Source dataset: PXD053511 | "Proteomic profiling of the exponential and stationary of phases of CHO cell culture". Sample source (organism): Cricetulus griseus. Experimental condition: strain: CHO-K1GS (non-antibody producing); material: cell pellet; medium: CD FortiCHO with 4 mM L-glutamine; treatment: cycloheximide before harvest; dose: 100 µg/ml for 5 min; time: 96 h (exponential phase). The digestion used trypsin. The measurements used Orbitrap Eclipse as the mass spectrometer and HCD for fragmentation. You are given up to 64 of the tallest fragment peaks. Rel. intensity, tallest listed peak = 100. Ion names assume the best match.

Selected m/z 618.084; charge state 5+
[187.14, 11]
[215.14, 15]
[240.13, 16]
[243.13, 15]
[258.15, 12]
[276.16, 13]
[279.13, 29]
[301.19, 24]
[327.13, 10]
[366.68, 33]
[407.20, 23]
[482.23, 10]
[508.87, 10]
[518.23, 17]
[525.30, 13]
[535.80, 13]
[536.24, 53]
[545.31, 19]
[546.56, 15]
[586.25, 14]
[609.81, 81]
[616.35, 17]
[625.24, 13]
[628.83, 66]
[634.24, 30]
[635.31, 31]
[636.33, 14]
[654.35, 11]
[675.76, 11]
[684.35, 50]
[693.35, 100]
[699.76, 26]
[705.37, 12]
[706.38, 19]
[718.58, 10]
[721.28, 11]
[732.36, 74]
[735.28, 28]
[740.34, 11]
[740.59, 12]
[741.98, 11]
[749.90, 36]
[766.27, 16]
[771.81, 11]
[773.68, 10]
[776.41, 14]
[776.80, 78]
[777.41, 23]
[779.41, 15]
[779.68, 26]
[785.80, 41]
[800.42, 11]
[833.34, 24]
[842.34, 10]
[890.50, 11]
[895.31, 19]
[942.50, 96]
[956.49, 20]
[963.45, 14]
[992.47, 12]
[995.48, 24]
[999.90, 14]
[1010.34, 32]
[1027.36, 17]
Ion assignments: 187.14 [int TL-CO], 215.14 [int TL], 243.13 [int LE], 258.15 [y2-H2O+], 276.16 [y2+], 366.68 [y6++], 407.20 [y3+], 518.23 [y4-H2O+], 535.80 [y9++], 536.24 [y4+], 586.25 [int PVEME], 628.83 [y11++], 634.24 [b11-H2O++], 635.31 [y5+], 684.35 [y12-H2O++], 693.35 [y12++], 699.76 [b12-H2O++], 732.36 [y6+], 735.28 [b13-H2O++], 749.90 [y13++], 766.27 [b7-H2O+], 785.80 [b14-H2O++], 800.42 [y14++], 842.34 [b15-H2O++], 895.31 [b8-H2O+], 942.50 [y8+], 999.90 [b18-H2O++], 1010.34 [b9-H2O+]
Proposed sequence: ESGDHEEEDKEMATLEGEKPLPVEMEK
Est. probability: 0.90
Modifications: none
Share of listed intensity explained: 57%
Backbone bonds with an ion: 11 of 26
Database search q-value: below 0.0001
Looks chimeric with: QLDTYAPFPGK [z=2] - 301.19 [y3+], 545.31 [y5+], 616.35 [y6+], 779.41 [y7+], 995.48 [y9+]